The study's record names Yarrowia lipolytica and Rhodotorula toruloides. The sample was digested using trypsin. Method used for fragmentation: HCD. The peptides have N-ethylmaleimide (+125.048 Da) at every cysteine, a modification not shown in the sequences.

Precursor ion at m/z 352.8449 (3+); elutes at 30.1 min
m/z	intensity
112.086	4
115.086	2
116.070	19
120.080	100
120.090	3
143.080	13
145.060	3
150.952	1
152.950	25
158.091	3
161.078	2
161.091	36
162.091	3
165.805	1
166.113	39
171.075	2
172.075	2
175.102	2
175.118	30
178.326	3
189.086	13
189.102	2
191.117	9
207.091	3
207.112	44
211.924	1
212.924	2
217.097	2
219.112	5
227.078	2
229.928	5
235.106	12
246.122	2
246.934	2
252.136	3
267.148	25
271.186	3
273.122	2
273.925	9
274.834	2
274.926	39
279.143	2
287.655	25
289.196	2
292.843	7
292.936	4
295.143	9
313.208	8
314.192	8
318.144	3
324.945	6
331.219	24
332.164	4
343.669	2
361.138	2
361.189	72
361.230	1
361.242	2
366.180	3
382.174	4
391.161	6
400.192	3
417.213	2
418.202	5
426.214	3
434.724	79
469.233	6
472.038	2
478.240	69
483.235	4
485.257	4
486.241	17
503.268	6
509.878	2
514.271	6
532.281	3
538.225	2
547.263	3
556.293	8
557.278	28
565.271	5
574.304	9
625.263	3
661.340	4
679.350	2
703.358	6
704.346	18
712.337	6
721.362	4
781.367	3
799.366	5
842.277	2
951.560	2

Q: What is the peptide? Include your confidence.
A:
1) TSFFAGDRR: 0.99

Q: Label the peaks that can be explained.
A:
- 175.12: y1
- 331.22: y2
- 166.11: y2^2
- 503.27: y4
- 252.14: y4^2
- 574.30: y5
- 287.66: y5^2
- 361.19: y6^2
- 434.72: y7^2
- 478.24: y8^2
- 189.09: b2
- 158.09: y1-NH3
- 313.21: y2-H2O
- 314.19: y2-NH3
- 485.26: y4-H2O
- 486.24: y4-NH3
- 556.29: y5-H2O
- 557.28: y5-NH3
- 279.14: y5-NH3^2
- 703.36: y6-H2O
- 704.35: y6-NH3
- 426.21: y7-NH3^2
- 469.23: y8-H2O^2
- 171.08: b2-H2O
- 318.14: b3-H2O
- 161.09: a2
- 191.12: internal FA-CO
- 207.11: internal SF-CO
- 217.10: internal SF-H2O
- 219.11: internal FA
- 235.11: internal SF
- 267.15: internal FF-CO
- 295.14: internal FF
- 366.18: internal FFA
- 382.17: internal SFF
- 391.16: internal FAGD
- 400.19: internal AGDR
- 112.09: imm. R-NH3
- 120.08: imm. F

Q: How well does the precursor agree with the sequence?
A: Taking 352.8456 as the calculated m/z, the error equals -1.9 ppm.

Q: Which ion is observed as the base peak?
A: m/z 120.080: imm. F, the immonium ion of phenylalanine.

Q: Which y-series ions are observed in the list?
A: y1, y2, y4, y5, y6, y7 and y8.

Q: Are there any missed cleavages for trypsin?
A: 1 (after R8).